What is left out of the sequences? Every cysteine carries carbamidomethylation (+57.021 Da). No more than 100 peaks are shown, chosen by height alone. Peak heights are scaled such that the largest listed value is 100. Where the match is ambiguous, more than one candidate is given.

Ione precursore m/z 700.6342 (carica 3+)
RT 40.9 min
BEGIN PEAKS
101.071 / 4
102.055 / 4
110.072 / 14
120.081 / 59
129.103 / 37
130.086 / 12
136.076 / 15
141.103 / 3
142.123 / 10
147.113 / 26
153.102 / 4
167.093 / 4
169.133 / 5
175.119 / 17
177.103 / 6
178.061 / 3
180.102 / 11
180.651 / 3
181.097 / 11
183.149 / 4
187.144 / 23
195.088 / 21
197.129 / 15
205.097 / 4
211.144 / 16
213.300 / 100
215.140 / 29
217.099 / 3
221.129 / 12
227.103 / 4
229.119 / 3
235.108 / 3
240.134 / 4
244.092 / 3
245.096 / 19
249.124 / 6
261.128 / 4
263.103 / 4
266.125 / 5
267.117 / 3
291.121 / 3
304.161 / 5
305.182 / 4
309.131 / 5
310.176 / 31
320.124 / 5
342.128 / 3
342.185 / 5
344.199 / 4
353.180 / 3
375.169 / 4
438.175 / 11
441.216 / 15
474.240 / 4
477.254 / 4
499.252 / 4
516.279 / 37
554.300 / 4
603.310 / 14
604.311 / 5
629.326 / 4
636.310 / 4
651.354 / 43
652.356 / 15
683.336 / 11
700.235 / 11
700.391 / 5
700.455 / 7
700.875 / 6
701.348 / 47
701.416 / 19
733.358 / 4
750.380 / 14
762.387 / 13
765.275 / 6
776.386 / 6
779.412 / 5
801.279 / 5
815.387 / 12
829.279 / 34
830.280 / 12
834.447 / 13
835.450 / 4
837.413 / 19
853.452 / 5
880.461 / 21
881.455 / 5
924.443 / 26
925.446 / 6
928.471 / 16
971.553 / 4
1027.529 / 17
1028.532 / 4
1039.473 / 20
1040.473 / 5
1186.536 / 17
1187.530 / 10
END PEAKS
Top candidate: GHNEM(+15.99)DEPM(+15.99)FTQPLMYK - very strong
Mods: oxidation on M5 and oxidation on M9
Formula: C90H134N22O30S3
Theoretical neutral mass: 2098.8798 Da
Precursor mass error: +0.4 ppm
Matched intensity: 39%
Observed mass: 2098.881 Da
Stretches of unproven order: G1-H2, M5-E7, P8-M9
Annotation:
mz,ion
120.081,immonium F
651.354,y5
129.103,y1-H2O
829.279,b7
310.176,y2
147.113,y1
195.088,b2
880.461,y7
1027.529,y8
441.216,y3
136.076,immonium Y
652.356,y5 13C
110.072,immonium H
762.387,y6-NH3
830.280,b7 13C
130.086,y1-NH3
438.175,b4
765.275,b7-CH4SO
309.131,b3
342.185,int(PLM)
801.279,a7
779.412,y6
604.311,y10-CH4SO²⁺
1028.532,y8 13C
636.310,y10²⁺
554.300,y4
167.093,a2
101.071,immonium Q
102.055,immonium E
342.128,int(DEP)
291.121,b3-H2O
Another precursor seems to contribute: LTFDSSFSPNTGK [z=2] - b2 215.140, y3 305.182, y5 516.279, y6 603.310, y7 750.380, y8 837.413, y9 924.443, y10 1039.473, y11 1186.536

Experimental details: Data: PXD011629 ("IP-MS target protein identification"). Sample details: material: SDS-PAGE gel band of immunoprecipitate; treatment: immunoprecipitation with monoclonal antibody; extract: antibody pull-down, in-gel digest. Protease: trypsin. Precursors were fragmented using HCD.